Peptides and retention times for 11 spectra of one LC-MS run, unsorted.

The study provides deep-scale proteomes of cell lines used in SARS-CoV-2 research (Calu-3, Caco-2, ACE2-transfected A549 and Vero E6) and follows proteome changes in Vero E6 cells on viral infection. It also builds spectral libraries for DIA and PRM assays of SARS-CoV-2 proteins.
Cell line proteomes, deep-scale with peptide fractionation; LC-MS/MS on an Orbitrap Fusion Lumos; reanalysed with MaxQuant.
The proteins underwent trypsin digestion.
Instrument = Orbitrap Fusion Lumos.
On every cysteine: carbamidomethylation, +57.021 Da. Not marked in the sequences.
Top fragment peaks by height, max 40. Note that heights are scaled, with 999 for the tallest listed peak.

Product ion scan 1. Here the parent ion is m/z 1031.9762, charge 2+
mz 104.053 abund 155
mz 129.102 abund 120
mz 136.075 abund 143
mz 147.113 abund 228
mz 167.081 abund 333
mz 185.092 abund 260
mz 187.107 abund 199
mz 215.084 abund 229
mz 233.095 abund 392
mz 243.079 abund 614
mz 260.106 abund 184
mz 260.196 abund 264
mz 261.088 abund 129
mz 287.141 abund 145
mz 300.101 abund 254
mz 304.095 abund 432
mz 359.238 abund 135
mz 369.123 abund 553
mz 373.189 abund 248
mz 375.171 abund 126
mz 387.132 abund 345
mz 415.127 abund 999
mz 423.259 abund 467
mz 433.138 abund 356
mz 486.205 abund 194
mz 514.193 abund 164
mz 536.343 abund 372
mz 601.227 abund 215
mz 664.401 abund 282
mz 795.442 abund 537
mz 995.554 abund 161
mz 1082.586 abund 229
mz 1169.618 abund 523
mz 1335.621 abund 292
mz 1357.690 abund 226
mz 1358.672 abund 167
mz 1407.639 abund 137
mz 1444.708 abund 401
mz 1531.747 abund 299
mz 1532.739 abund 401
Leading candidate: EMGDVSSGMSSSIMQLYLK
Estimated probability: 99%
Peak annotations: 147.113 is y1+ +K, 260.196 is y2+ +L, 423.259 is y3+ +Y, 536.343 is y4+ +L, 664.401 is y5+ +Q, 795.442 is y6+ +M, 995.554 is y8+ +SI, 1082.586 is y9+ +S, 1169.618 is y10+ +S, 1357.690 is y12+ +GM, 1444.708 is y13+ +S, 1531.747 is y14+ +S, 261.088 is b2+ +EM, 433.138 is b4+ +GD, 129.102 is y1-H2O+, 243.079 is b2-H2O+, 300.101 is b3-H2O+, 415.127 is b4-H2O+, 514.193 is b5-H2O+, 601.227 is b6-H2O+, 233.095 is a2+, 187.107 is int. VS, 260.106 is int. MQ, 304.095 is int. MGD, 373.189 is int. IMQ, 104.053 is Imm-M, 136.075 is Imm-Y, 1532.739 is y14+ isotope
Elution time: 15.5 minutes

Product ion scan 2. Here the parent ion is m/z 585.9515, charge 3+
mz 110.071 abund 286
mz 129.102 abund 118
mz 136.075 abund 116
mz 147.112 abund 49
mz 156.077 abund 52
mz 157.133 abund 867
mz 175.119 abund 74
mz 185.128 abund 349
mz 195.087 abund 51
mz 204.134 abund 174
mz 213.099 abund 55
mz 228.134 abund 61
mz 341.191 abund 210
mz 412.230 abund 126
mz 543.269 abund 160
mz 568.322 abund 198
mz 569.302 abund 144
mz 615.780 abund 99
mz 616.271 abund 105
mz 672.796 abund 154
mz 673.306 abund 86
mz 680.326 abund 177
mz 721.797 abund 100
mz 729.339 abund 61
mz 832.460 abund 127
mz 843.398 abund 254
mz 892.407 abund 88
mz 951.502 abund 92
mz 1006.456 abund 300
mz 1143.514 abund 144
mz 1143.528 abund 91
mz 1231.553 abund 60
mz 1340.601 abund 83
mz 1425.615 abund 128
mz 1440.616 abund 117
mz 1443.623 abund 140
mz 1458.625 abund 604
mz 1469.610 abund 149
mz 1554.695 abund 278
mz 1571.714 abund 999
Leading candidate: ALLNNSHYYHMAHGK
Estimated probability: 99%
Peak annotations: 147.112 is y1+ +K, 204.134 is y2+ +G, 341.191 is y3+ +H, 412.230 is y4+ +A, 543.269 is y5+ +M, 680.326 is y6+ +H, 843.398 is y7+ +Y, 1006.456 is y8+ +Y, 1143.514 is y9+ +H, 615.780 is y10++ +S, 672.796 is y11++ +N, 1458.625 is y12+ +N, 1571.714 is y13+ +L, 185.128 is b2+ +AL, 129.102 is y1-H2O+, 1440.616 is y12-H2O+, 1554.695 is y13-NH3+, 157.133 is a2+, 195.087 is int. HG, 228.134 is int. LN, 110.071 is Imm-H, 136.075 is Imm-Y
Elution time: 6.0 minutes

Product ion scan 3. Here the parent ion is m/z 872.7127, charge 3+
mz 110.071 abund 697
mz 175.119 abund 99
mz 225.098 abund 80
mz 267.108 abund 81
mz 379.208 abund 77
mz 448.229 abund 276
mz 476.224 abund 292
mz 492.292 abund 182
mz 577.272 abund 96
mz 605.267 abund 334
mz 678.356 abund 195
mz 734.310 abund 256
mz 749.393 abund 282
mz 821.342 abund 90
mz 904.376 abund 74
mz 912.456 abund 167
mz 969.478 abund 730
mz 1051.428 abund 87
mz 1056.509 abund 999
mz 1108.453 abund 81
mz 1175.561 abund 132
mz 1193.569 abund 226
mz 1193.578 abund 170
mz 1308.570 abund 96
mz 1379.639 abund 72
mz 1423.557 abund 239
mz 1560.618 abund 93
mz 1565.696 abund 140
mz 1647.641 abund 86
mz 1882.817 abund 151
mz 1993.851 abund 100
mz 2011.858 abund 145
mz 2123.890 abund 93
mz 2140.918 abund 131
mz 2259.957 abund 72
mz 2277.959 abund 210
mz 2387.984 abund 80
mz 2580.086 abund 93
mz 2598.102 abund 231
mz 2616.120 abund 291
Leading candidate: [Gln->pyro-Glu]-QVQHEESTEGEADHSGYAGELGFR
Estimated probability: 99%
Peak annotations: 175.119 is y1+ +R, 379.208 is y3+ +GF, 492.292 is y4+ +L, 678.356 is y6+ +GE, 749.393 is y7+ +A, 912.456 is y8+ +Y, 969.478 is y9+ +G, 1056.509 is y10+ +S, 1193.569 is y11+ +H, 1379.639 is y13+ +AD, 1565.696 is y15+ +GE, 1882.817 is y18+ +STE, 2011.858 is y19+ +E, 2140.918 is y20+ +E, 2277.959 is y21+ +H, 476.224 is b4+, 605.267 is b5+ +E, 734.310 is b6+ +E, 821.342 is b7+ +S, 1051.428 is b9+ +TE, 1108.453 is b10+ +G, 1423.557 is b13+ +EAD, 1560.618 is b14+ +H, 1647.641 is b15+ +S, 1175.561 is y11-H2O+, 1993.851 is y19-H2O+, 2123.890 is y20-NH3+, 2259.957 is y21-H2O+, 904.376 is b8-H2O+, 448.229 is a4+, 577.272 is a5+, 1308.570 is precursor++, 2616.120 is precursor+, 225.098 is int. HS, 267.108 is int. HE, 110.071 is Imm-H
Elution time: 9.3 minutes

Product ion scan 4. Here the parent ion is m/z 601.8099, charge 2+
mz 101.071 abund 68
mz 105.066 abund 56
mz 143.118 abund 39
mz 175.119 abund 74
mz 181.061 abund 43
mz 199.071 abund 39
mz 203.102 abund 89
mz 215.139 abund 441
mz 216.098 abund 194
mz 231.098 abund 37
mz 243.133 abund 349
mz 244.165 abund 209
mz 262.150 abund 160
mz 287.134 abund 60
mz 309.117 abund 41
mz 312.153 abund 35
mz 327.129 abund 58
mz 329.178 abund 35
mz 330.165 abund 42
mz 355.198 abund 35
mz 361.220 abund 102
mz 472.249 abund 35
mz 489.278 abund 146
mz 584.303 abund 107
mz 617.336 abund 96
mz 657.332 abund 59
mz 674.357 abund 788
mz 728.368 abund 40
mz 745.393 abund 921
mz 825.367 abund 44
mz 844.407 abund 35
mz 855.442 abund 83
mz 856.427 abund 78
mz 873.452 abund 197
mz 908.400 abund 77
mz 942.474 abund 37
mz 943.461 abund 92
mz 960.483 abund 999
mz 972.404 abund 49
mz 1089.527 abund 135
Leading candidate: LESQAGQQVSR
Estimated probability: 99%
Peak annotations: 175.119 is y1+ +R, 262.150 is y2+ +S, 361.220 is y3+ +V, 489.278 is y4+ +Q, 617.336 is y5+ +Q, 674.357 is y6+ +G, 745.393 is y7+ +A, 873.452 is y8+ +Q, 960.483 is y9+ +S, 1089.527 is y10+ +E, 243.133 is b2+ +LE, 330.165 is b3+ +S, 472.249 is y4-NH3+, 657.332 is y6-NH3+, 728.368 is y7-NH3+, 855.442 is y8-H2O+, 856.427 is y8-NH3+, 942.474 is y9-H2O+, 943.461 is y9-NH3+, 312.153 is b3-H2O+, 825.367 is b8-NH3+, 215.139 is a2+, 216.098 is int. SQ, 287.134 is int. SQA, 101.071 is Imm-Q
Elution time: 3.6 minutes

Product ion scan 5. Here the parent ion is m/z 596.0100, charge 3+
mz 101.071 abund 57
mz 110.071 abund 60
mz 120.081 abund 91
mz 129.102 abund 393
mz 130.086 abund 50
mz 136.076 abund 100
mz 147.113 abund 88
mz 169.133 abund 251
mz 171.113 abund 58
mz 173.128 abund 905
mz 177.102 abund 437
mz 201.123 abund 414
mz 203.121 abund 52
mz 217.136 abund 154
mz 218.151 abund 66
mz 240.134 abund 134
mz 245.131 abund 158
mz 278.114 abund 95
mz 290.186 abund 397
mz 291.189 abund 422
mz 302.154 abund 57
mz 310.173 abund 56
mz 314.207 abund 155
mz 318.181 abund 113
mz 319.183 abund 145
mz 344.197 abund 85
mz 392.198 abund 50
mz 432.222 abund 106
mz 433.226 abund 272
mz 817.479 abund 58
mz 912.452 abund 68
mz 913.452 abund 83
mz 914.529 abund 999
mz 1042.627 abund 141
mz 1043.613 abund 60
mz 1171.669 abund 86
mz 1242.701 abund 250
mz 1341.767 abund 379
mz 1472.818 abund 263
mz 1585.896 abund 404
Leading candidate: TVLMVAEKPSLAQSIAK
Estimated probability: 99%
Peak annotations: 147.113 is y1+ +K, 218.151 is y2+ +A, 817.479 is y8+, 914.529 is y9+ +P, 1042.627 is y10+ +K, 1171.669 is y11+ +E, 1242.701 is y12+ +A, 1341.767 is y13+ +V, 1472.818 is y14+ +M, 1585.896 is y15+ +L, 201.123 is b2+ +TV, 314.207 is b3+ +L, 129.102 is y1-H2O+, 130.086 is y1-NH3+, 173.128 is a2+, 171.113 is int. VA, 217.136 is int. LM-CO, 245.131 is int. LM, 302.154 is int. MVA, 344.197 is int. VLM, 101.071 is Imm-Q
Elution time: 10.5 minutes

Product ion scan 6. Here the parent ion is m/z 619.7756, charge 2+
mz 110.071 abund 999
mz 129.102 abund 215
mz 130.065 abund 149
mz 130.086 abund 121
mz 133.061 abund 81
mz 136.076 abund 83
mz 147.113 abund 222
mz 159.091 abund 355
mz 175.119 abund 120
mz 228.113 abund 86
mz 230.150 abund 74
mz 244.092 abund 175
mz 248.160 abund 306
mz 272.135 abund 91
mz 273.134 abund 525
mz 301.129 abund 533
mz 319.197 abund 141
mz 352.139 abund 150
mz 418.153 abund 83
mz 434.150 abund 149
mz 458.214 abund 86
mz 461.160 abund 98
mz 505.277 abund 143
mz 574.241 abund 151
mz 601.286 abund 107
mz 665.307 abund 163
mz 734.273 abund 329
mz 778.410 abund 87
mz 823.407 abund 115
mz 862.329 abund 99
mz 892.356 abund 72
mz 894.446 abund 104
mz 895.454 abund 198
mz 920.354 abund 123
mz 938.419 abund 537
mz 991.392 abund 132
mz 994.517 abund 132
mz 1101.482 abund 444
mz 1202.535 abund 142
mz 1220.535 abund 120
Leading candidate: HYCLCWATK
Estimated probability: 99%
Peak annotations: 147.113 is y1+ +K, 248.160 is y2+ +T, 319.197 is y3+ +A, 505.277 is y4+ +W, 665.307 is y5+ +C, 938.419 is y7+ +CL, 1101.482 is y8+ +Y, 301.129 is b2+ +HY, 461.160 is b3+ +C, 574.241 is b4+ +L, 734.273 is b5+ +C, 920.354 is b6+ +W, 991.392 is b7+ +A, 129.102 is y1-H2O+, 130.086 is y1-NH3+, 230.150 is y2-H2O+, 273.134 is a2+, 892.356 is a6+, 418.153 is int. CWA, 434.150 is int. CLC, 110.071 is Imm-H, 136.076 is Imm-Y, 159.091 is Imm-W
Elution time: 7.7 minutes

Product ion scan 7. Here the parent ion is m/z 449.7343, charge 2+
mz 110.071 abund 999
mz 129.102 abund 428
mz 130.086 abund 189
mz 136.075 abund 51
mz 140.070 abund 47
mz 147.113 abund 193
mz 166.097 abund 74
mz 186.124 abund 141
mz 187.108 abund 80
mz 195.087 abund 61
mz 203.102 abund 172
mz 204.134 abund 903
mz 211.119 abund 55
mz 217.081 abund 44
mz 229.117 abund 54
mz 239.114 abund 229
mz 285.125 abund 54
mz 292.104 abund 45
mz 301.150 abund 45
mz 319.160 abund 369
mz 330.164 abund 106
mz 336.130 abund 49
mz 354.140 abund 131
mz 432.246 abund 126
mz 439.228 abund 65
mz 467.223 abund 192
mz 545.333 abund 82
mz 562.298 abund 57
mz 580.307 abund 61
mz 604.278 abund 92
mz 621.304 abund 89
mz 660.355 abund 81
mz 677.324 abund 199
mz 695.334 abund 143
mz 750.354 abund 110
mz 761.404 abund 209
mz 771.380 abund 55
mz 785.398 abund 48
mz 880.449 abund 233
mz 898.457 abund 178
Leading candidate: HTDLLDGK
Estimated probability: 99%
Peak annotations: 147.113 is y1+ +K, 204.134 is y2+ +G, 319.160 is y3+ +D, 432.246 is y4+ +L, 545.333 is y5+ +L, 660.355 is y6+ +D, 761.404 is y7+ +T, 239.114 is b2+ +HT, 354.140 is b3+ +D, 467.223 is b4+ +L, 580.307 is b5+ +L, 695.334 is b6+ +D, 129.102 is y1-H2O+, 130.086 is y1-NH3+, 186.124 is y2-H2O+, 187.108 is y2-NH3+, 301.150 is y3-H2O+, 336.130 is b3-H2O+, 562.298 is b5-H2O+, 677.324 is b6-H2O+, 211.119 is a2+, 439.228 is a4+, 898.457 is precursor+, 217.081 is int. TD, 229.117 is int. DL, 330.164 is int. TDL, 110.071 is Imm-H
Elution time: 5.1 minutes

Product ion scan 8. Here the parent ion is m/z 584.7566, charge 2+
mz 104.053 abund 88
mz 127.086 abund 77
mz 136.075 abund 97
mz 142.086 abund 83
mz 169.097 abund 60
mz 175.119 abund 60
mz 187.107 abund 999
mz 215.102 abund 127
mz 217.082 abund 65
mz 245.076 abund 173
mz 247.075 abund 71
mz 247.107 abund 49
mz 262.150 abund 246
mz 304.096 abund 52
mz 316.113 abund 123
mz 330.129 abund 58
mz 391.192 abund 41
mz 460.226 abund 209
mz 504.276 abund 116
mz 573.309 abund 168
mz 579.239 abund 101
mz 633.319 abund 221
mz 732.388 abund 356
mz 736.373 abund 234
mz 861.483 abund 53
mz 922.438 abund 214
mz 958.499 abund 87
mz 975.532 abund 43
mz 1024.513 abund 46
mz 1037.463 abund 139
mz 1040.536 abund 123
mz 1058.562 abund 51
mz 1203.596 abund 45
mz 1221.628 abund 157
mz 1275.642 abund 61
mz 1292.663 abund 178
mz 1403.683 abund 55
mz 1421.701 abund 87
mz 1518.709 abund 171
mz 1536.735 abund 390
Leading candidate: MDGEYLGNNR
Estimated probability: 99%
Peak annotations: 175.119 is y1+ +R, 460.226 is y4+ +GNN, 573.309 is y5+ +L, 736.373 is y6+ +Y, 922.438 is y8+ +GE, 1037.463 is y9+ +D, 247.075 is b2+ +MD, 304.096 is b3+ +G, 104.053 is Imm-M, 136.075 is Imm-Y
Elution time: 6.1 minutes

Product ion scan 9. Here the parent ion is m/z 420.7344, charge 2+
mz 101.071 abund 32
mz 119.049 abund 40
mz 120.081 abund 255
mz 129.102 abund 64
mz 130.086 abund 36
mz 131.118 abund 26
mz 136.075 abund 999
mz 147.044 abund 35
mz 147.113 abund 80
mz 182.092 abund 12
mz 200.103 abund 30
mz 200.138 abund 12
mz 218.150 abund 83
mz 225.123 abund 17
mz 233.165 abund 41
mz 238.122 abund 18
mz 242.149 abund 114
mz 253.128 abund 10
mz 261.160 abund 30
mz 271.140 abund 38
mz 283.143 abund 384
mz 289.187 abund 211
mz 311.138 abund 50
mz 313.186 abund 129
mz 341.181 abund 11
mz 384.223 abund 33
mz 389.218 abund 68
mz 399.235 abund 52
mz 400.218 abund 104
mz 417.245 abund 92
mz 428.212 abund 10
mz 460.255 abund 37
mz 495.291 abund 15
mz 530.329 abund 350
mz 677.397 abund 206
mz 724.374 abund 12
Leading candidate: YFLQAAK
Estimated probability: 99%
Peak annotations: 147.113 is y1+ +K, 218.150 is y2+ +A, 289.187 is y3+ +A, 417.245 is y4+ +Q, 530.329 is y5+ +L, 677.397 is y6+ +F, 311.138 is b2+ +YF, 129.102 is y1-H2O+, 130.086 is y1-NH3+, 200.138 is y2-H2O+, 399.235 is y4-H2O+, 400.218 is y4-NH3+, 283.143 is a2+, 200.103 is int. QA, 233.165 is int. FL-CO, 242.149 is int. LQ, 261.160 is int. FL, 271.140 is int. QAA, 313.186 is int. LQA, 384.223 is int. LQAA, 389.218 is int. FLQ, 460.255 is int. FLQA, 101.071 is Imm-Q, 120.081 is Imm-F, 136.075 is Imm-Y
Elution time: 7.5 minutes

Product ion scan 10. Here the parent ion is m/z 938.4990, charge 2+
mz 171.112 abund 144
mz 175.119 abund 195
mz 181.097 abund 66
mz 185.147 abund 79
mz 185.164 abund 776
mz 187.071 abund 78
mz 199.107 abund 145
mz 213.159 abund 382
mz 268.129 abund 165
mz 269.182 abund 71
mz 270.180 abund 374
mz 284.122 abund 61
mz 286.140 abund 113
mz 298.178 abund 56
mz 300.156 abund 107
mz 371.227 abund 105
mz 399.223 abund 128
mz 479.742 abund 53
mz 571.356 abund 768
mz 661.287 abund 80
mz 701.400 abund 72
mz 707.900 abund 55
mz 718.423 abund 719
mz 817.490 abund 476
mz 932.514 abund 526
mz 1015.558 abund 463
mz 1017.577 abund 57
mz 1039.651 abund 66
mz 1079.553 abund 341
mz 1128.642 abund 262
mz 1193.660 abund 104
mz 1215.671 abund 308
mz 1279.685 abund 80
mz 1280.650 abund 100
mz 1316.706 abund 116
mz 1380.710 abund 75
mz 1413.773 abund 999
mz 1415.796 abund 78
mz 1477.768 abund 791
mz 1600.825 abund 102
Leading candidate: VIGEPTSLM[Oxidation]DVFPTVVR
Estimated probability: 99%
Peak annotations: 175.119 is y1+ +R, 571.356 is y5+, 718.423 is y6+ +F, 817.490 is y7+ +V, 932.514 is y8+ +D, 1079.553 is y9+ +M[Oxidation], 1380.710 is y12+ +TSL, 1477.768 is y13+ +P, 213.159 is b2+ +VI, 270.180 is b3+ +G, 399.223 is b4+ +E, 701.400 is y6-NH3+, 1015.558 is y9-CH4SO+, 1128.642 is y10-CH4SO+, 1215.671 is y11-CH4SO+, 1413.773 is y13-CH4SO+, 185.164 is a2+, 371.227 is a4+, 171.112 is int. IG, 181.097 is int. PT-H2O, 187.071 is int. GE, 199.107 is int. PT, 268.129 is int. PTS-H2O, 284.122 is int. GEP, 286.140 is int. PTS, 300.156 is int. IGE, 661.287 is int. PTSLM[Oxidation]D
Elution time: 15.1 minutes

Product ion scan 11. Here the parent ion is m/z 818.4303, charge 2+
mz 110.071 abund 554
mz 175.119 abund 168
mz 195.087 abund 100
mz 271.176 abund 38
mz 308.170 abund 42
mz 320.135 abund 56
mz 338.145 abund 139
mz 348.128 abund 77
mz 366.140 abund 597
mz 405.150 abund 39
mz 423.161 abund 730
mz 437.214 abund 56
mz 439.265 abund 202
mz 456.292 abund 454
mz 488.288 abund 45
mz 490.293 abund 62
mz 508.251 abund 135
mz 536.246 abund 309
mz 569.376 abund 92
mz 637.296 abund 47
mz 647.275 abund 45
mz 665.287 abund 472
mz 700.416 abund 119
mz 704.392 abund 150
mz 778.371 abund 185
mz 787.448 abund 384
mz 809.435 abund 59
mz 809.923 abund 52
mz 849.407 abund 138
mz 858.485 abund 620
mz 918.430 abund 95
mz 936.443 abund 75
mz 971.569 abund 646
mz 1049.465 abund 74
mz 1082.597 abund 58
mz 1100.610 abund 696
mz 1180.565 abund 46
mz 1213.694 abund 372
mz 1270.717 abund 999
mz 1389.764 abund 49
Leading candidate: [Acetyl]-GEHGLELASMIPALR
Estimated probability: 99%
Peak annotations: 175.119 is y1+ +R, 456.292 is y4+ +PAL, 569.376 is y5+ +I, 700.416 is y6+ +M, 787.448 is y7+ +S, 858.485 is y8+ +A, 971.569 is y9+ +L, 1100.610 is y10+ +E, 1213.694 is y11+ +L, 1270.717 is y12+ +G, 704.392 is y13++ +H, 366.140 is b3+ +[Acetyl]-GEH, 423.161 is b4+ +G, 536.246 is b5+ +L, 665.287 is b6+ +E, 778.371 is b7+ +L, 849.407 is b8+ +A, 936.443 is b9+ +S, 1180.565 is b11+ +MI, 271.176 is y2-NH3+, 439.265 is y4-NH3+, 1082.597 is y10-H2O+, 1389.764 is y13-H2O+, 348.128 is b3-H2O+, 405.150 is b4-H2O+, 647.275 is b6-H2O+, 918.430 is b9-H2O+, 1049.465 is b10-H2O+, 338.145 is a3+, 508.251 is a5+, 637.296 is a6+, 195.087 is int. HG, 308.170 is int. HGL, 437.214 is int. EHGL, 110.071 is Imm-H
Elution time: 16.1 minutes